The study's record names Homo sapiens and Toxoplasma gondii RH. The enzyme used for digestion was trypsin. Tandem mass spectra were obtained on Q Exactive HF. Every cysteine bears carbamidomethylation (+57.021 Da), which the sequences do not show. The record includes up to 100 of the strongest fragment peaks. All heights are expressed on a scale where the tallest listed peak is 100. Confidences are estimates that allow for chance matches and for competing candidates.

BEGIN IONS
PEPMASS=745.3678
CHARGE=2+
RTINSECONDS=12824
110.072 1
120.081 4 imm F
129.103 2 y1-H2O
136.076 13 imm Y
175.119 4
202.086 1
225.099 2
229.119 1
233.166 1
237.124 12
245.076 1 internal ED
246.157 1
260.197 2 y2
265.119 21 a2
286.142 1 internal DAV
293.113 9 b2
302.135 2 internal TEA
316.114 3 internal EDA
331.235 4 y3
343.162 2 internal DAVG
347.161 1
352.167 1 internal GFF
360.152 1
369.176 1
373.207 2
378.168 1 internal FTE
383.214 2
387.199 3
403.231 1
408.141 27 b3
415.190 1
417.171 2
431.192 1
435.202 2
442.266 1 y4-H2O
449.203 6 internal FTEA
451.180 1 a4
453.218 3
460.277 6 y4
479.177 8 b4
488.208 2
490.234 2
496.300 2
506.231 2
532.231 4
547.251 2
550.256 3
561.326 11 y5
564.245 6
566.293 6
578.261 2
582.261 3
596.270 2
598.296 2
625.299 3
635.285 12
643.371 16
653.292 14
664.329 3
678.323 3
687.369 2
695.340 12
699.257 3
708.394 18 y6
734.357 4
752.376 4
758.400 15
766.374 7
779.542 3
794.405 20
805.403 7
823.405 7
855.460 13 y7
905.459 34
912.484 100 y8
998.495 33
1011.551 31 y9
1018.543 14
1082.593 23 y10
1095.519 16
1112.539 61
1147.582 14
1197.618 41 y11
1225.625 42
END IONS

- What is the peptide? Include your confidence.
  YEDAVGFFTEAIK
ID confidence: 99%

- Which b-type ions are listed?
  b2, b3 and b4.